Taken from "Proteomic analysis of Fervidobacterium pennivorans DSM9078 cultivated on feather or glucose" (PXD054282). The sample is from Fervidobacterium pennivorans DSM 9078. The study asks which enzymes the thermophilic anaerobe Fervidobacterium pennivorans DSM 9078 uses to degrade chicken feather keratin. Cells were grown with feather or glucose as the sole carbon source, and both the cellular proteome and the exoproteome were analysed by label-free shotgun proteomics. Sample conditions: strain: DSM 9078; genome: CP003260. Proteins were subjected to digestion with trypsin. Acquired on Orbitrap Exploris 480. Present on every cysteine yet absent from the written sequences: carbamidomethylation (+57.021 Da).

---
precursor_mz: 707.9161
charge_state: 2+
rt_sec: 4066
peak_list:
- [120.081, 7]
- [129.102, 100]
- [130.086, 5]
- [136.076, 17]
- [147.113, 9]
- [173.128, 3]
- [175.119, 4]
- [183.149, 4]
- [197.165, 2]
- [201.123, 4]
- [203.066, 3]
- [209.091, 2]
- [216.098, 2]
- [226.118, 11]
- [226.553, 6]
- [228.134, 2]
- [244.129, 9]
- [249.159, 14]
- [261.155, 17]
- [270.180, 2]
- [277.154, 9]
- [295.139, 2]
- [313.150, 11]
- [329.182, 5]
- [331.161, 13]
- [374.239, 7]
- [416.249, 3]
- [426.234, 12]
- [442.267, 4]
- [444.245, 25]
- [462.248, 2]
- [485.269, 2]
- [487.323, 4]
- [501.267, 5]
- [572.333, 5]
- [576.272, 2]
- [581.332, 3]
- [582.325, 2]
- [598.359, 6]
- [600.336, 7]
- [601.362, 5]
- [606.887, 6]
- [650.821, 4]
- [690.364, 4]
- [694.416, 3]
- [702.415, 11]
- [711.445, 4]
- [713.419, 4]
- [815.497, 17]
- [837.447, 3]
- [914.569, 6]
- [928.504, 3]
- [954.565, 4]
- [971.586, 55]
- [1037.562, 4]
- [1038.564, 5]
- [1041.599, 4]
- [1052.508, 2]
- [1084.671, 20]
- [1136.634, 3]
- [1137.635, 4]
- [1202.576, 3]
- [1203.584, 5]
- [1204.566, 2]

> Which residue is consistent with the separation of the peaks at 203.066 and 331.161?
Measured gap 128.095 versus residue mass 128.095: a match to lysine (K).

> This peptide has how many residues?
13 residues.

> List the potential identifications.
SDKIGVITNLLNK
Estimated confidence: 0.99

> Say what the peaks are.
129.102 → y1-H2O
971.586 → y9
444.245 → b4
1084.671 → y10
815.497 → y7
261.155 → y2
331.161 → b3
426.234 → b4-H2O
313.150 → b3-H2O
702.415 → y6
244.129 → y2-NH3
147.113 → y1
600.336 → b6
374.239 → y3
914.569 → y8
606.887 → y11²⁺
130.086 → y1-NH3
601.362 → y5
501.267 → b5
329.182 → int. ITN
1041.599 → b10
487.323 → y4
442.267 → int. ITNL
954.565 → y9-NH3
713.419 → b7
416.249 → a4
928.504 → b9
203.066 → b2
216.098 → int. TN
270.180 → int. IGV
582.325 → b6-H2O
228.134 → int. NL

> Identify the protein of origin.
Phosphoglycerate kinase (pgk, H9UA74), residues 199 to 211.

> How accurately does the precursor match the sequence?
A theoretical m/z of 707.9168 puts the error at -1.0 ppm.

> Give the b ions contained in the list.
b2, b3, b4, b5, b6, b7, b9 and b10.

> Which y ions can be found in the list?
y1, y2, y3, y4, y5, y6, y7, y8, y9, y10 and y11.